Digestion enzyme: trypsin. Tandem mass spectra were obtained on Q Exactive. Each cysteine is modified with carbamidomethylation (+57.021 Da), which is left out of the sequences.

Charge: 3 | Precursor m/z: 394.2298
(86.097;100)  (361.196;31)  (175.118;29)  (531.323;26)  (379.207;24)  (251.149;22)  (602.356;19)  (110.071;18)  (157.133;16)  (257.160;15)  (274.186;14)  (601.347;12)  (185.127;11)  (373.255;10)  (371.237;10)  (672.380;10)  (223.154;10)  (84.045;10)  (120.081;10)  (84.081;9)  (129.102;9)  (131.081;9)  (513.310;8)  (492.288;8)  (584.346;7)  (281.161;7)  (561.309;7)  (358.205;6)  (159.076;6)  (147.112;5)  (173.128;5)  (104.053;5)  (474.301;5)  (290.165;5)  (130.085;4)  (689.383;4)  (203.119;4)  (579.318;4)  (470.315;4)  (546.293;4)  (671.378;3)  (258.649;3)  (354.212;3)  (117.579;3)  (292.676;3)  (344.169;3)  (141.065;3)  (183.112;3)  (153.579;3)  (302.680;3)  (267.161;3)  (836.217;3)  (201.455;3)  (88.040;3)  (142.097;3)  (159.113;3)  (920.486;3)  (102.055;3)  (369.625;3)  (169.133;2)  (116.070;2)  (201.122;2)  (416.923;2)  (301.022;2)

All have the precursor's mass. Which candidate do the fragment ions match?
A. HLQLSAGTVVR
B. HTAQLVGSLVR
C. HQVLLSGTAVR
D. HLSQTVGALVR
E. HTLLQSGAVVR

A
Tally of matched b and y ions: 12 for A, 4 for B, 2 for C, 3 for D and 3 for E.

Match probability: 99%
Peak identities:
84.045: immonium Q-NH3
86.097: immonium L/I
110.071: immonium H
131.081: int. SA-CO
141.065: int. SA-H2O
159.076: int. SA
173.128: int. LS-CO
175.118: y1
183.112: int. LS-H2O
201.122: int. LS
223.154: a2
251.149: b2
257.160: y2-NH3
274.186: y2
281.161: b5-H2O++
290.165: b5++
292.676: y6-H2O++
361.196: b3-H2O
373.255: y3
379.207: b3
474.301: y4
492.288: b4
513.310: y5-H2O
531.323: y5
561.309: b5-H2O
579.318: b5
584.346: y6-H2O
602.356: y6
671.378: y7-H2O
689.383: y7